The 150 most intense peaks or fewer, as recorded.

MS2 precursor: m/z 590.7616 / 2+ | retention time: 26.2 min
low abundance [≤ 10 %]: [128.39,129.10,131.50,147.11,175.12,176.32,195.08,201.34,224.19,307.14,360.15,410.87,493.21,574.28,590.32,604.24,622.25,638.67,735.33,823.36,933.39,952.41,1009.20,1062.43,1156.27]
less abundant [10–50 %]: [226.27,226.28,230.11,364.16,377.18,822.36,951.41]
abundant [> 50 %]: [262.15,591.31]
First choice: TQESLEEGC(+57.02)K
Probability: 99%
Modifications: carbamidomethylation on C9; Formula: C46H77N13O21S; Error: +0.7 ppm; Matched intensity: 32%; Cleavages seen: 8 of 9; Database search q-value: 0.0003; Organism: Chlamydomonas reinhardtii; Precursor neutral mass: 1179.509 Da; Order taken from the database: T1-Q2
Explained peaks:
129.10	y1-H2O
147.11	y1
230.11	b2
307.14	y2
364.16	y3
493.21	y4
604.24	y5-H2O
622.25	y5
735.33	y6
822.36	y7
823.36	y7 13C
933.39	y8-H2O
951.41	y8
952.41	y8 13C
1062.43	y9-NH3

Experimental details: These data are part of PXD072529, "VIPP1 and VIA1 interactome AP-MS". Species listed for the study: Synechocystis sp. PCC 6803 and Chlamydomonas reinhardtii. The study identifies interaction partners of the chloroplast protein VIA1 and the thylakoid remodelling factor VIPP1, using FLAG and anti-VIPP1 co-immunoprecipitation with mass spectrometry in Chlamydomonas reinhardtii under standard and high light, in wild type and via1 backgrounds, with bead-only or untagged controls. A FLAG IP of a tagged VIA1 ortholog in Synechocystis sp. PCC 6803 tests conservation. The sample: extract: co-immunoprecipitation eluate, in-gel trypsin digest. Enzymatic digestion was performed using trypsin. Fragmentation: HCD.